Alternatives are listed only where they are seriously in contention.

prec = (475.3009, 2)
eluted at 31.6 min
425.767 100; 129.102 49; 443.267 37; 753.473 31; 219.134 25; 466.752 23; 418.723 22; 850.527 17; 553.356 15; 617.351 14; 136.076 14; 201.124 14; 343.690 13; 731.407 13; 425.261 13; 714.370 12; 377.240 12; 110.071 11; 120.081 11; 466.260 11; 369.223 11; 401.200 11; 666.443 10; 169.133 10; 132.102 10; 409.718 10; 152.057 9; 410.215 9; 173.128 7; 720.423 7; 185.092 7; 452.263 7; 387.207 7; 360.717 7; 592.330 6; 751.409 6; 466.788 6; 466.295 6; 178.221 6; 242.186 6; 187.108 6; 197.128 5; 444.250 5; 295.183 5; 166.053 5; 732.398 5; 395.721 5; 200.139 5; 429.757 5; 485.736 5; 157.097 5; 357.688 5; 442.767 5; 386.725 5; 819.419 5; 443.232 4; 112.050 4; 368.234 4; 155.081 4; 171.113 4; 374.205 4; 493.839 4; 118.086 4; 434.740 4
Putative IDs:
  VPSLKHRL	fairly high
  VPSIKRLH	very low
More than one sequence is compatible with the scan.
PTMs: none
Calculated mass: 948.5869 Da
Error: +0.4 ppm
Share of listed intensity explained: 34%
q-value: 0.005
Protein match: Aladin (AAAS, Q9NRG9)
Stretches of unproven order: H6-R7
Matched peaks under the best match: 425.767 (y7 2+) | 753.473 (y6) | 850.527 (y7) | 553.356 (y4) | 425.261 (y3) | 377.240 (y6 2+) | 110.071 (H immonium) | 666.443 (y5) | 169.133 (a2) | 132.102 (y1) | 466.788 (precursor-NH3 2+) | 466.295 (precursor-H2O 2+) | 197.128 (b2) | 368.234 (y6-H2O 2+)

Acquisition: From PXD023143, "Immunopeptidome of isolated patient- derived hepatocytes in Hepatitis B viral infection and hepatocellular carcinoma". Source organism: Homo sapiens. Sample preparation did not include digestion with a protease. Fragment spectra were generated by HCD and measured on Orbitrap Fusion Lumos.